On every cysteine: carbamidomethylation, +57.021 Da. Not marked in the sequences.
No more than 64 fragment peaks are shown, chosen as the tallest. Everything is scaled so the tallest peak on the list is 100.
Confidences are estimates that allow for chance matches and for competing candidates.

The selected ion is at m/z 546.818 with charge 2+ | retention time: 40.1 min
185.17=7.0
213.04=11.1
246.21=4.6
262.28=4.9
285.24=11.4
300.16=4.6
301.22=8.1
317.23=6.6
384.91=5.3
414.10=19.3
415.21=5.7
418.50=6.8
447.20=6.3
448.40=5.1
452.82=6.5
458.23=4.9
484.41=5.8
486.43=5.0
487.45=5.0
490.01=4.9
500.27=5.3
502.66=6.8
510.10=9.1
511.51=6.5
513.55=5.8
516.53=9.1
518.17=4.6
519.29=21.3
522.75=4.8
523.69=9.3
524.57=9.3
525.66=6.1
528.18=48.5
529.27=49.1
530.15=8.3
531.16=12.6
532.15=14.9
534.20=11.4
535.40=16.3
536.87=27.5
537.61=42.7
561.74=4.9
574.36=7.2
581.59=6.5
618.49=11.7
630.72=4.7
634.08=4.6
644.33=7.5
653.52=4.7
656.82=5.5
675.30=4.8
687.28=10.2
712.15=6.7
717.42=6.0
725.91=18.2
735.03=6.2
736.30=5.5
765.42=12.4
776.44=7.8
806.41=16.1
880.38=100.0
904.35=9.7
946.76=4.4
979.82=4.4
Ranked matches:
1. LVDFVTTVAK - 99%
Elemental formula: C51H85N11O15; Theoretical neutral mass: 1091.6227 Da; Share of listed intensity explained: 32%; Specificity: one end was not made by the enzyme; Order taken from the database: L1-V2, V8-K10
Fragment ions:
  880.38 y8
  537.61 precursor-H2O²⁺
  519.29 y5
  765.42 y7
  618.49 y6
  213.04 b2
  776.44 b7
  574.36 b5
  185.17 a2
  317.23 y3
  447.20 a4
  675.30 b6

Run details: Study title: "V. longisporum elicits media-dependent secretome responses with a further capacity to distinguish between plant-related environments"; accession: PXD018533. The material is from Verticillium longisporum. Conditions of this sample: strain: Vl43; material: culture supernatant (exoproteome); medium: simulated xylem medium; time: 4 days in test medium after 4 days pre-culture. Proteolysis: trypsin. Note that the data were acquired on LTQ Orbitrap Velos with CID fragmentation. Low-resolution MS/MS; allow 0.5 m/z on fragment masses.